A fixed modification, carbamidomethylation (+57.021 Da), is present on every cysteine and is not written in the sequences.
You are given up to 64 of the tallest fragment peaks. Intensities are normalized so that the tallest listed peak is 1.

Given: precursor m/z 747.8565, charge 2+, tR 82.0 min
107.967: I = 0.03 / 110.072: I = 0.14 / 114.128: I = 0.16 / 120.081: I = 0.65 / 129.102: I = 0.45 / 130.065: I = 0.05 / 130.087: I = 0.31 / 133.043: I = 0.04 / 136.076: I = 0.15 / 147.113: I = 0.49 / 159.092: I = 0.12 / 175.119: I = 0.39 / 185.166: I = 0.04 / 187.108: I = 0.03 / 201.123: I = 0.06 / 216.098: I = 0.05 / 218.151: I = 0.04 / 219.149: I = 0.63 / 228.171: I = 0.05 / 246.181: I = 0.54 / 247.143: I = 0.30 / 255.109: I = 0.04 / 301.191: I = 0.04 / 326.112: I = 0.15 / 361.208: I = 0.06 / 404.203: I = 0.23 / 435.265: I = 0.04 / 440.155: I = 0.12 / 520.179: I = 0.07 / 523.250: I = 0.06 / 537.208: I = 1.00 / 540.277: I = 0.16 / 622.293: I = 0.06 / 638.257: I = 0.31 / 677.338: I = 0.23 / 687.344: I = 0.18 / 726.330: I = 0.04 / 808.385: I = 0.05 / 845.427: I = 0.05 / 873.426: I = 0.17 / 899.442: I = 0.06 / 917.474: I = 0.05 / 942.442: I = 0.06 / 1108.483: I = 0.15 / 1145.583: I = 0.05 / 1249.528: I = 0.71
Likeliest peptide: [Delta:H(2)C(2)]-DRLEFWCTDVK
ID confidence: outside chance, 30%
Lower-ranked matches: something unlisted (favoured, 70%)
Precursor neutral mass: 1493.698 Da
Fragment ions:
1249.528: b9
120.081: Imm-F
246.181: y2
147.113: y1
129.102: y1-H2O
130.087: y1-NH3
677.338: y10 2+
687.344: b5
873.426: b6
540.277: b4
159.092: Imm-W
361.208: y3
523.250: b4-NH3
845.427: a6
228.171: y2-H2O
133.043: Imm-C(cam)

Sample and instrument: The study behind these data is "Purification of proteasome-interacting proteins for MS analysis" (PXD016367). Material from Homo sapiens was analysed. The study screens for proteins that interact with the proteasome in human HCT116 cells. Cells with an endogenous PSMD6-EGFP-3xFLAG knock-in and untagged wild-type cells were formaldehyde cross-linked, and proteasome complexes were affinity-purified with anti-FLAG beads for LC-MS/MS, with wild type as the background control. The sample: strain: HCT116; material: cells; genotype: PSMD6-EGFP-3xFLAG knock-in (homozygous); treatment: formaldehyde cross-linking 0.2%; extract: anti-FLAG pull-down, FLAG peptide elution. Proteins were subjected to digestion with trypsin. Acquired on Q Exactive with HCD.